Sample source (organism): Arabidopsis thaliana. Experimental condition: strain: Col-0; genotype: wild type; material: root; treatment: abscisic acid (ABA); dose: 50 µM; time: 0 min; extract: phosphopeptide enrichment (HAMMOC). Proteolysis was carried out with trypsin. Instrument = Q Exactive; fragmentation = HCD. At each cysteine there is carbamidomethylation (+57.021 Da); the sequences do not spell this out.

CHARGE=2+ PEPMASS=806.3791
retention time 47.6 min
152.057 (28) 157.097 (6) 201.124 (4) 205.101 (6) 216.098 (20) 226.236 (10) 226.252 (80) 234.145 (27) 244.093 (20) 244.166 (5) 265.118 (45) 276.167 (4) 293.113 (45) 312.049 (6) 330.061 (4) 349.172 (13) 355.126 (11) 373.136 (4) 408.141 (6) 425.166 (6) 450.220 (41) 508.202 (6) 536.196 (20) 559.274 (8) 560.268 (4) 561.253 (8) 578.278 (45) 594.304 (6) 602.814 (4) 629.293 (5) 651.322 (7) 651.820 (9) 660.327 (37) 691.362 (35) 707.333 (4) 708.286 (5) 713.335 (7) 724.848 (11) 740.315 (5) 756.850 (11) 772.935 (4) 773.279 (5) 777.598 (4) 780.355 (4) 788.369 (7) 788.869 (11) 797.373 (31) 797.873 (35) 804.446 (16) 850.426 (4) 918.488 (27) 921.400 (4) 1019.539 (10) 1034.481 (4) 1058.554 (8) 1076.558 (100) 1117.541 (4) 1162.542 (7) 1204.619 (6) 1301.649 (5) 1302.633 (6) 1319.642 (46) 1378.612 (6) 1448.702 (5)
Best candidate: YEN(deam)QGTNLLQTDSK 0.99
Modifications: deamidation on N3
Elemental formula: C67H106N18O28
Monoisotopic mass: 1610.7424 Da
Share of listed intensity explained: 73%
Cleavages seen: 12 of 13
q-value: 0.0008
Observed mass: 1610.744 Da
Ion assignments: 216.098: internal TN; 234.145: y2; 244.093: internal N(deam)Q; 265.118: a2; 293.113: b2; 349.172: y3; 355.126: internal EN(deam)Q-18; 373.136: internal EN(deam)Q; 408.141: b3; 450.220: y4; 508.202: a4; 536.196: b4; 560.268: y5-18; 561.253: y5-17; 578.278: y5; 594.304: y11-17^2+; 602.814: y11^2+; 651.322: y12-18^2+; 651.820: y12-17^2+; 660.327: y12^2+; 691.362: y6; 724.848: y13^2+; 797.373: precursor-18^2+; 797.873: precursor-17^2+; 804.446: y7; 918.488: y8; 921.400: b8; 1019.539: y9; 1034.481: b9; 1058.554: y10-18; 1076.558: y10; 1162.542: b10; 1204.619: y11; 1319.642: y12; 1378.612: b12